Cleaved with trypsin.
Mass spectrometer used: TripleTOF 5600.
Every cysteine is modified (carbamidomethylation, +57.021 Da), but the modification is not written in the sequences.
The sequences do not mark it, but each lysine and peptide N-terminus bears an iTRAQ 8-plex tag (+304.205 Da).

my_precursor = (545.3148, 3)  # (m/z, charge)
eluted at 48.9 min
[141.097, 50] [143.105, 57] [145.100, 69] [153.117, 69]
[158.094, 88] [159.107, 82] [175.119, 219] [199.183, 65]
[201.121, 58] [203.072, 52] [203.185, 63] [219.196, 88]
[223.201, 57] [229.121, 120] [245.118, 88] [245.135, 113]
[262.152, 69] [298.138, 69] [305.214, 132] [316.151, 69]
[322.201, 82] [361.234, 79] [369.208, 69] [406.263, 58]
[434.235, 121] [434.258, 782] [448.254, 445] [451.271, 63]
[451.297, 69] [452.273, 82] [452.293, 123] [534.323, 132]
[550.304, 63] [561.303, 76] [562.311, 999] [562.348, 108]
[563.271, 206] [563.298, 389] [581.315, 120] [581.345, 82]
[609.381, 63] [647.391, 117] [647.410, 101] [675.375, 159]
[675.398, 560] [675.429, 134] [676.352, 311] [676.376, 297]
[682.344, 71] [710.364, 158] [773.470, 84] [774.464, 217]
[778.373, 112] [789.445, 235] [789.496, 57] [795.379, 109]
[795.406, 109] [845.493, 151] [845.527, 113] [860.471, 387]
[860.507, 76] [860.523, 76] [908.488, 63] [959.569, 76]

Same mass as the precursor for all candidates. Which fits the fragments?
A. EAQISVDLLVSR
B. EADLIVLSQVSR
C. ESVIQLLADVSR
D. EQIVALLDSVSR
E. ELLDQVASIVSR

EQIVALLDSVSR, labeled D. Matched fragment ions of the b and y series: 3 for A, 4 for B, 3 for C, 13 for D and 3 for E.

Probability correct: 99%
Peak assignments: y_1-NH3 158.094 | y_1 175.119 | y_2 262.152 | int. LDS-H2O 298.138 | cleaved tag 305.214 | int. LDS 316.151 | a_1 406.263 | b_1 434.258 | y_4 448.254 | a_2 534.323 | b_2 562.311 | y_5 563.271 | a_3 647.410 | b_3 675.398 | y_6 676.352 | b_4 774.464 | y_7 789.445 | b_5 845.493 | y_8 860.471 | y_9 959.569